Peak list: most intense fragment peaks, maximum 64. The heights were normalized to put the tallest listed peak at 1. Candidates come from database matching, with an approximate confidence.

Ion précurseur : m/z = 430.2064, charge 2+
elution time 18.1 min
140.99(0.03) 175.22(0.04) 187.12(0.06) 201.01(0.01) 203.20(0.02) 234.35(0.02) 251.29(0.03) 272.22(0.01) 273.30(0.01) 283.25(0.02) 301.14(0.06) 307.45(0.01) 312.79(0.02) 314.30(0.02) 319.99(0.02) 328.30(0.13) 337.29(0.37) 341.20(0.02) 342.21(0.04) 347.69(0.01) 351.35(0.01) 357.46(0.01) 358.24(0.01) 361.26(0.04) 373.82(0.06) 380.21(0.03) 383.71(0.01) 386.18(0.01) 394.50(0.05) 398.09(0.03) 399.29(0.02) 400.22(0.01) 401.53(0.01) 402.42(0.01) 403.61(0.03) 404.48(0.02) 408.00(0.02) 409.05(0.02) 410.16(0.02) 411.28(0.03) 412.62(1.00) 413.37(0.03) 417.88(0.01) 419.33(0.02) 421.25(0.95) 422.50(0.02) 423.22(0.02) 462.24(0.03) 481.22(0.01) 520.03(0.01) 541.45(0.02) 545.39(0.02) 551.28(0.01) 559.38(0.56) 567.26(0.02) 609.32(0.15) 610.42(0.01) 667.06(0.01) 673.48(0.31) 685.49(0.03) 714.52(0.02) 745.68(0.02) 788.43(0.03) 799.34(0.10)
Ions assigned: 175.22 is y1 | 361.26 is y2 | 462.24 is y3 | 559.38 is y4 | 673.48 is y5 | 337.29 is y5++ | 788.43 is y6 | 187.12 is b2 | 301.14 is b3 | 398.09 is b4 | 685.49 is b6 | 328.30 is y5-H2O++ | 380.21 is b4-H2O | 421.25 is prec-H2O++
Shortlist:
#1 ADNPTWR: secure
PTMs: none
Error: -0.2 ppm
Explained intensity: 55%
Cleavages seen: 6 of 6

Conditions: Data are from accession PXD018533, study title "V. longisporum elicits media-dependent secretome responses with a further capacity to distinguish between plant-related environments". This one is from Verticillium longisporum. The sample: strain: Vl43; material: culture supernatant (exoproteome); medium: simulated xylem medium; time: 4 days in test medium after 4 days pre-culture. Digest: trypsin. Measured on LTQ Orbitrap Velos (CID). MS2 resolution: low (0.5 m/z tolerance).